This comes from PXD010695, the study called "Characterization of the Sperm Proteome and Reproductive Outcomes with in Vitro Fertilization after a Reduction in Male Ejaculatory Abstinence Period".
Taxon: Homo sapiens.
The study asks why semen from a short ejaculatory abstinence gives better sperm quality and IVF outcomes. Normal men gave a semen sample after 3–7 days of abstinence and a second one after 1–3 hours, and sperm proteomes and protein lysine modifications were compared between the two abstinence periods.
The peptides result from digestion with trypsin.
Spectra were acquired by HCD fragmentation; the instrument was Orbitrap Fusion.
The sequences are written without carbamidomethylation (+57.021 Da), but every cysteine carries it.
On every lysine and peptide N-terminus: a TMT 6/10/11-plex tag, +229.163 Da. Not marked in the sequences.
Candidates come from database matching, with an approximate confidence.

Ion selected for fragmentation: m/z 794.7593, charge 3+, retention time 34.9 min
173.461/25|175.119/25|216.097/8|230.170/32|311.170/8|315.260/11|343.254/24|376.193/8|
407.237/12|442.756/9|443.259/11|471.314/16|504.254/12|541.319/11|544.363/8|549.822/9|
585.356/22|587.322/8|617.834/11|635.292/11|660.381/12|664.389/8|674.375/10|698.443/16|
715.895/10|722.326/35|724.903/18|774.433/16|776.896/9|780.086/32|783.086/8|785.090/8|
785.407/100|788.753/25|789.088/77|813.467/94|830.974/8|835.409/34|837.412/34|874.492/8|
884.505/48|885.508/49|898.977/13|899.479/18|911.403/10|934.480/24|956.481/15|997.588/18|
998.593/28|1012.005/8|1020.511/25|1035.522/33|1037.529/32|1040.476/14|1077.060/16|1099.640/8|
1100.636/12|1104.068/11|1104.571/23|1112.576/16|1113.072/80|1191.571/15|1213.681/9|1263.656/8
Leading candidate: no confident match